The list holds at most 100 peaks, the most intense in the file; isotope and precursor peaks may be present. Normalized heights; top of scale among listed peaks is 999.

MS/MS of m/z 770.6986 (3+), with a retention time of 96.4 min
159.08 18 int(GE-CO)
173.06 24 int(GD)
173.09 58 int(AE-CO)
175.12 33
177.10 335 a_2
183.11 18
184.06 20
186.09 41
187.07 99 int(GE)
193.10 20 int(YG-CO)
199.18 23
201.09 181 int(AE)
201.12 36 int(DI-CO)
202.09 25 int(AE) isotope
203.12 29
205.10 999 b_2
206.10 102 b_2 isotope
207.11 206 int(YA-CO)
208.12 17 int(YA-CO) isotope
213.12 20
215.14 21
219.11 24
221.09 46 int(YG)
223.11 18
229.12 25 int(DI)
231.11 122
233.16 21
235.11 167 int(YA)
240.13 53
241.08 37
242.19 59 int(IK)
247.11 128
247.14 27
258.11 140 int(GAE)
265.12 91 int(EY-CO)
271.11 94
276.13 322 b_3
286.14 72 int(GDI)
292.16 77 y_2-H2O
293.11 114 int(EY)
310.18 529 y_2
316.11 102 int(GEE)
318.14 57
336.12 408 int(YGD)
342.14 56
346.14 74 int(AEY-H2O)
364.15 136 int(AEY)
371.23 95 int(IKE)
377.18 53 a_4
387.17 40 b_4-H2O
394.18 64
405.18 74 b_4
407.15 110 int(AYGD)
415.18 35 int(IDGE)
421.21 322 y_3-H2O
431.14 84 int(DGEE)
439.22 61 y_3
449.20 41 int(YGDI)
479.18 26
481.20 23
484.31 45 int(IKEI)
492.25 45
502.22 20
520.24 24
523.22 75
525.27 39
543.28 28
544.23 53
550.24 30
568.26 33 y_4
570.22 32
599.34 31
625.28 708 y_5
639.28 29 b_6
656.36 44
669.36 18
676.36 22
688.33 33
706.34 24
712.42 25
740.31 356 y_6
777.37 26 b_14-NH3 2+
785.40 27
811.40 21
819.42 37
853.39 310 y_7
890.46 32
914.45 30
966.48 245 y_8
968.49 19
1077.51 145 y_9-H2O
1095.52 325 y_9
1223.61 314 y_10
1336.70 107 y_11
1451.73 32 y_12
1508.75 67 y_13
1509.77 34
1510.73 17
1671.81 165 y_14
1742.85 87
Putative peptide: FGAEYAYGDIKEIIDGEEYK
Assignment confidence: 99%
Molecular formula: C106H152N22O36
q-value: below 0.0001
Protein: Thioredoxin reductase (trxB, A0A0B6AAU2)
Residues whose order the peaks leave open: F1-G2, Y5-A6, Y19-K20

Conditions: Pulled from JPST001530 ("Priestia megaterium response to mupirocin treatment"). The sample was sourced from Priestia megaterium NBRC 15308 = ATCC 14581. The sample: strain: NBRC 15308 (ATCC 14581). Proteolysis was carried out with trypsin. Recorded on Q Exactive.